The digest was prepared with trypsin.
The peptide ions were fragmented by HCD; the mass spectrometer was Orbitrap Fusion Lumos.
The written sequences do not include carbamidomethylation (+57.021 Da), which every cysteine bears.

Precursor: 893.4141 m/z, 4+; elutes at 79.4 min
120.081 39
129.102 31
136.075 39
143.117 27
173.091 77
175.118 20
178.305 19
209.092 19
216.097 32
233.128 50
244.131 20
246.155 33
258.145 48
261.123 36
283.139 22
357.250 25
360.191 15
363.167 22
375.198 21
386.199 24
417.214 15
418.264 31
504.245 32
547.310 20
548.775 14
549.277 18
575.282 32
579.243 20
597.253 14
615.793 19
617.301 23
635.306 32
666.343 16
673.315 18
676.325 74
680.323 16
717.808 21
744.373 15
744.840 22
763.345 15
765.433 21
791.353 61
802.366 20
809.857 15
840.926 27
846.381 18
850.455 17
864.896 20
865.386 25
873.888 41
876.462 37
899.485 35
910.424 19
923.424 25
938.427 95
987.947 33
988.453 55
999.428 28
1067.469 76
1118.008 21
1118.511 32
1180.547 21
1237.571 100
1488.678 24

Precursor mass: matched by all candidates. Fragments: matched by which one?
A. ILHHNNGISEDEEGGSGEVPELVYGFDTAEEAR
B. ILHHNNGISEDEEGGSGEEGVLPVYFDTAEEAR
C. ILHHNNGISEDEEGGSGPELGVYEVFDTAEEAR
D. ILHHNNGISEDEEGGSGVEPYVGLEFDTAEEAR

The answer is D.

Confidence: high
Explained peaks:
mz,ion
1237.571,y11
938.427,y8
173.091,internal TA
1067.469,y9
676.325,y6
791.353,y7
988.453,b19^2+i
233.128,internal PY-28
258.145,internal GIS
873.888,b17^2
120.081,immonium F
136.075,immonium Y
261.123,internal PY
899.485,b8
246.155,y2
987.947,b19^2
504.245,y4
1118.511,b21^2+i
575.282,y5
865.386,b17-17^2
923.424,b18^2
1488.678,b13
744.840,b13^2
1180.547,y10
375.198,y3
1118.008,b21^2
175.118,y1
864.896,b17-18^2
244.131,internal SGV
615.793,b11^2
549.277,b10-18^2
680.323,b12^2
417.214,internal PYVG
360.191,internal PYV